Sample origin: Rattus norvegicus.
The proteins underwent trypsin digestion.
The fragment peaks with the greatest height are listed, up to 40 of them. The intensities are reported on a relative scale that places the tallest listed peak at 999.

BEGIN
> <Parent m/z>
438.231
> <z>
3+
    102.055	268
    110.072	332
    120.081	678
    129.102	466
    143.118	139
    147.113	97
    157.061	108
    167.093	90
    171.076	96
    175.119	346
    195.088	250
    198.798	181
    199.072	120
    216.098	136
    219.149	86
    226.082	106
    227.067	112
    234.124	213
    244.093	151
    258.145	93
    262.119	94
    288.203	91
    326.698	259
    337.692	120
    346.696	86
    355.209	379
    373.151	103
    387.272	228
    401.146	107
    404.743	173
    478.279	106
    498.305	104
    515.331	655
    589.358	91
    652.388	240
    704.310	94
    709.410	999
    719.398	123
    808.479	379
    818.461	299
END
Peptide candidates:
- NENFVGHQVLR | 0.99
Modified residues: none | Molecular formula: C57H89N19O17 | Theoretical neutral mass: 1311.6684 Da | Cleavages seen: 9 of 10 | Protein: Carboxypeptidase A1 (Cpa1, P00731) | Residues: 17-27 | Species: Rattus norvegicus | Precursor neutral mass: 1311.671 Da | Specificity: one end was not made by the enzyme
Assignments:
102.055 imm. E
110.072 imm. H
120.081 imm. F
167.093 internal-GH-28
175.119 y1
195.088 internal-GH
216.098 a2
226.082 b2-18
227.067 b2-17
234.124 internal-NF-28
244.093 b2
262.119 internal-NF
288.203 y2
326.698 y5(2+)
346.696 y6-17(2+)
355.209 y6(2+)
387.272 y3
404.743 y7(2+)
478.279 y8(2+)
498.305 y4-17
515.331 y4
652.388 y5
709.410 y6
808.479 y7